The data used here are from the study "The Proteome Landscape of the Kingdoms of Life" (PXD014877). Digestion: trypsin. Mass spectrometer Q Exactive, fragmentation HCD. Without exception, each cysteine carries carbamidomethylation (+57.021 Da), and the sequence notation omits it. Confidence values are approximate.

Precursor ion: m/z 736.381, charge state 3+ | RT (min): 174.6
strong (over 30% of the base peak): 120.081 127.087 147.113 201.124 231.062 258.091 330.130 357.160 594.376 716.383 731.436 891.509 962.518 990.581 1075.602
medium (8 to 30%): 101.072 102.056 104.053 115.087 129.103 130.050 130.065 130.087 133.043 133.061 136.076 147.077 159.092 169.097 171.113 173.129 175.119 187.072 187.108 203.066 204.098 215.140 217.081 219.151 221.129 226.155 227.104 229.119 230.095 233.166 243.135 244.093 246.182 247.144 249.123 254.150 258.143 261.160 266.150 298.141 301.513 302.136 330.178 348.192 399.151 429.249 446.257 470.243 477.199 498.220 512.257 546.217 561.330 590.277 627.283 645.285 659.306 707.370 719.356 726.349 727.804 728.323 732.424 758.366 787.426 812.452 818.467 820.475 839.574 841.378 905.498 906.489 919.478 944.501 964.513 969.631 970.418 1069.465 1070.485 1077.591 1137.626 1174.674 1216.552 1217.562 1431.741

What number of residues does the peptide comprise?
Residues: 21.

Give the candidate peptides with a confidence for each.
DDVFLSVPCVLGSSGITDVVK (confident)

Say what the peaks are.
{"imm. F": 120.081, "y1-H2O+": 129.103, "y1-NH3+": 130.087, "imm. C(cam)": 133.043, "y1+": 147.113, "y3++": 173.129, "a2+": 203.066, "b2+": 231.062, "y2+": 246.182, "a3+": 302.136, "b3+": 330.130, "internal FLS": 348.192, "internal VPC": 357.160, "internal PCVL": 470.243, "b4+": 477.199, "y5+": 561.330, "b5+": 590.277, "b6-H2O+": 659.306, "y14-H2O++": 707.370, "y14++": 716.383, "y7+": 731.436, "b7-H2O+": 758.366, "y8+": 818.467, "y9+": 905.498, "y10-H2O+": 944.501, "y10+": 962.518, "y11+": 1075.602, "y12+": 1174.674, "y14+": 1431.741}

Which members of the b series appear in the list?
b2, b3, b4 and b5.